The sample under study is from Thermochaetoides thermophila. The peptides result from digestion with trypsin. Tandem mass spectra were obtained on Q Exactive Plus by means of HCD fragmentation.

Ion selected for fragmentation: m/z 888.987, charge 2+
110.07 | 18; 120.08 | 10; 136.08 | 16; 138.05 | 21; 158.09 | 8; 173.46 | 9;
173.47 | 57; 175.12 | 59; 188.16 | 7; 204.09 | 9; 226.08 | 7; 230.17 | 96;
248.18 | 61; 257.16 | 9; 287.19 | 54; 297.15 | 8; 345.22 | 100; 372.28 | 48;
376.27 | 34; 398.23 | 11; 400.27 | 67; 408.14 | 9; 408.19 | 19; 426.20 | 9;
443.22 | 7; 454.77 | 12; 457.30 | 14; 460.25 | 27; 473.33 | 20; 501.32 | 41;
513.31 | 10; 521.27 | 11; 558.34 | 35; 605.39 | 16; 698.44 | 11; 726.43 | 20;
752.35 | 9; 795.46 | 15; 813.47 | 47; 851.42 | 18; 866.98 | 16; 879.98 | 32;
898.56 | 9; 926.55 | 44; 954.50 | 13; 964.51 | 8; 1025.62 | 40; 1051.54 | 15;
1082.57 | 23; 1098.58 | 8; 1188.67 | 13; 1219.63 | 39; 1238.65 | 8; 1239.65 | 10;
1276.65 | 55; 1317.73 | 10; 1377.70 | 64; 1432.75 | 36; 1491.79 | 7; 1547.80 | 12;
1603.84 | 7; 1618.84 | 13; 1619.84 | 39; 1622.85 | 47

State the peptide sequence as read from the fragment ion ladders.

The precursor appears at m/z 888.987 with charge 2+; its neutral mass is 1775.959 Da.

y ladder, starting at 19.018 for water plus a proton, read from the C-terminus:
y1 175.12: +156.10 = R
y3 345.22: +170.10 = a gap that may be A + V, or G + L/I (this step gives no order)
y4 460.25: +115.03 = D
y6 752.35: +292.10 = a gap that may be E + Y (this step gives no order)
y7 851.42: +99.07 = V
y8 964.51: +113.09 = L/I
y9 1051.54: +87.03 = S
y11 1219.63: +168.09 = a gap that may be A + P (this step gives no order)
y12 1276.65: +57.02 = G
y13 1377.70: +101.05 = T
From the final y ion to the whole peptide (MH+): 399.27 = a gap that may be A + V, or G + L/I, after taking off the terminal +229.16 (this step gives no order)

Starting from a proton (1.007), the b series reads from the N-terminus:
b1 287.19: +286.18 = G with the terminal +229.16
b2 400.27: +113.08 = L/I
b3 501.32: +101.05 = T
b4 558.34: +57.02 = G
b6 726.43: +168.09 = a gap that may be A + P (this step gives no order)
b7 813.47: +87.04 = S
b8 926.55: +113.08 = L/I
b9 1025.62: +99.07 = V
b10 1188.67: +163.05 = Y
b11 1317.73: +129.06 = E
b12 1432.75: +115.02 = D
Interval from the last b ion to the full peptide (MH+ less H2O): 326.21 = an open gap

From these steps alone: (tmt)-GLTG(168.09 Da)SLVYED(170.10 Da)R. Any L could be I.

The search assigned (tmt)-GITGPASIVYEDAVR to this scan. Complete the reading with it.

PA weighs 168.090, for the gap of 168.09.
AV weighs 170.106, for the gap of 170.10.
Total: 1775.962 Da calculated, 1775.959 Da from the precursor.

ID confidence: high
Fragment ions:
- 345.22: y(3)
- 230.17: intact tag
- 400.27: b(2)
- 1377.70: y(13)
- 175.12: y(1)
- 1276.65: y(12)
- 287.19: b(1)
- 372.28: a(2)
- 813.47: b(7)
- 926.55: b(8)
- 501.32: b(3)
- 1025.62: b(9)
- 1219.63: y(11)
- 1432.75: b(12)
- 558.34: b(4)
- 879.98: precursor-H2O²⁺
- 460.25: y(4)
- 473.33: a(3)
- 726.43: b(6)
- 851.42: y(7)
- 136.08: immonium Y
- 795.46: b(7)-H2O
- 1051.54: y(9)
- 1188.67: b(10)
- 698.44: a(6)
- 1317.73: b(11)
- 752.35: y(6)
- 898.56: a(8)
- 257.16: y(2)-NH3
- 408.14: int(YED)
- 964.51: y(8)
- 158.09: y(1)-NH3
- 443.22: y(4)-NH3